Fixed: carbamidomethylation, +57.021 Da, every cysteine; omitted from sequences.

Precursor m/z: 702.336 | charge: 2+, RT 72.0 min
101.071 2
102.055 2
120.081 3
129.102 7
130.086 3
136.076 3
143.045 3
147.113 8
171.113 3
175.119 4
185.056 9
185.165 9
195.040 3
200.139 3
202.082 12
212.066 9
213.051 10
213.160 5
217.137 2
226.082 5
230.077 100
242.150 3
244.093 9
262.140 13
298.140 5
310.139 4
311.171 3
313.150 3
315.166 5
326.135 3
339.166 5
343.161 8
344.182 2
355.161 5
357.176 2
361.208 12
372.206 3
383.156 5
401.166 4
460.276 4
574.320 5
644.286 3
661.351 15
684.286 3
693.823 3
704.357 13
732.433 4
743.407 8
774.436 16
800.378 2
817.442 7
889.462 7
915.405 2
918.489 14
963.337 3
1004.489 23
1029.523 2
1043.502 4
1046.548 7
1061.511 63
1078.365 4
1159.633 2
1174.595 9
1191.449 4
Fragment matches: 147.113 y1+ +K; 262.140 y2+ +D; 361.208 y3+ +V; 460.276 y4+ +V; 574.320 y5+ +N; 661.351 y6+ +S; 774.436 y7+ +L; 889.462 y8+ +D; 1004.489 y9+ +N[Deamidated]; 1061.511 y10+ +G; 1174.595 y11+ +L; 230.077 b2+ +DN; 343.161 b3+ +L; 129.102 y1-H2O+; 130.086 y1-NH3+; 344.182 y3-NH3+; 1043.502 y10-H2O+; 212.066 b2-H2O+; 213.051 b2-NH3+; 326.135 b3-NH3+; 383.156 b4-NH3+; 202.082 a2+; 315.166 a3+; 693.823 precursor-NH3++; 171.113 int. LG; 401.166 int. LGN[Deamidated]D
Matches:
  DNLGN[Deamidated]DLSNVVDK (confidence 0.99)
PTMs: deamidation on N5
Theoretical neutral mass: 1402.6576 Da
Explained intensity: 67%
Protein: BPI fold-containing family A member 2 (BPIFA2, Q96DR5)
Likely interfering peptide: ENLQTLGTEIER, charge 2, m/z 701.86; its peaks: 175.119 y1+; 244.093 b2+; 357.176 b3+; 704.357 y6+; 817.442 y7+; 918.489 y8+; 1046.548 y9+; 1159.633 y10+

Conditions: The sample was sourced from Homo sapiens. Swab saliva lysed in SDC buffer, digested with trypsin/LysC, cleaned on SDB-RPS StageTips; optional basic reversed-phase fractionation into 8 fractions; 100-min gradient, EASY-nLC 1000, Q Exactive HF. Conditions of this sample: material: saliva; clinical group: healthy; fraction: 8. Fragment ions were generated by HCD.